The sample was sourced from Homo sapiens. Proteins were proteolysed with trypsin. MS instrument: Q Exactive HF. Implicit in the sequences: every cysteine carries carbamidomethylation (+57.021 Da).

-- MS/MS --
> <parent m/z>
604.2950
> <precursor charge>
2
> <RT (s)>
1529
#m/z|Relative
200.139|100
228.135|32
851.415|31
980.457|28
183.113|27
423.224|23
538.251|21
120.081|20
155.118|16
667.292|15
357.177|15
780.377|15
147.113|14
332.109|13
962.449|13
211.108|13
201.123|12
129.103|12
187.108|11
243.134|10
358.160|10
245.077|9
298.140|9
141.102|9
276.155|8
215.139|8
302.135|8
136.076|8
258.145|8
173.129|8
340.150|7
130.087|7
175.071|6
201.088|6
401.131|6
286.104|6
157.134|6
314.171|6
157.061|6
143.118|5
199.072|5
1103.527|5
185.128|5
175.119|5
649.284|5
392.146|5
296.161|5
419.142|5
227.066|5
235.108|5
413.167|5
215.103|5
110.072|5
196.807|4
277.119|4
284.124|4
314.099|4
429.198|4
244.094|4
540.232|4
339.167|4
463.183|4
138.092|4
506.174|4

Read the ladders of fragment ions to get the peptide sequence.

The precursor at m/z 604.2950 with charge 2+ has a neutral mass of 1206.575 Da.

Starting from water plus a proton (19.018), the y series reads from the C-terminus:
y1 147.113: +128.095 = K
y2 276.155: +129.042 = E
y3 423.224: +147.069 = F
y4 538.251: +115.027 = D
y5 667.292: +129.041 = E
y6 780.377: +113.085 = L/I
y7 851.415: +71.038 = A
y8 980.457: +129.042 = E
Going from the last y ion to the whole peptide (MH+): 227.13 = a gap that fits A + R, or L/I + N, or Q + V (order open)

b series from the N-terminal end, starting value H+ (1.007):
b2 228.135: +227.128 = a gap that fits A + R, or L/I + N, or Q + V (order open)
b3 357.177: +129.042 = E

Together the steps give [227.128]EALEDFEK, with each open stretch written as its mass. L stands for leucine or isoleucine, which have the same mass.

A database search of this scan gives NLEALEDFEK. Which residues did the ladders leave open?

The gap of 227.128 is NL, calculated 227.127.
Whole peptide: calculated 1206.577 Da, measured 1206.575.

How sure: 99%
Peak identities: 120.081 [Imm-F] | 129.103 [y1-H2O] | 130.087 [y1-NH3] | 147.113 [y1] | 157.134 [int(AL-CO)] | 185.128 [int(AL)] | 200.139 [a2] | 201.088 [int(EA)] | 211.108 [b2-NH3] | 215.139 [int(LE-CO)] | 227.066 [int(ED-H2O)] | 228.135 [b2] | 243.134 [int(LE)] | 245.077 [int(ED)] | 258.145 [y2-H2O] | 276.155 [y2] | 277.119 [int(FE)] | 296.161 [int(LEA-H2O)] | 314.171 [int(LEA)] | 339.167 [b3-H2O] | 340.150 [b3-NH3] | 357.177 [b3] | 358.160 [int(LED)] | 392.146 [int(EDF)] | 423.224 [y3] | 429.198 [int(ALED)] | 538.251 [y4] | 649.284 [y5-H2O] | 667.292 [y5] | 780.377 [y6] | 851.415 [y7] | 962.449 [y8-H2O] | 980.457 [y8]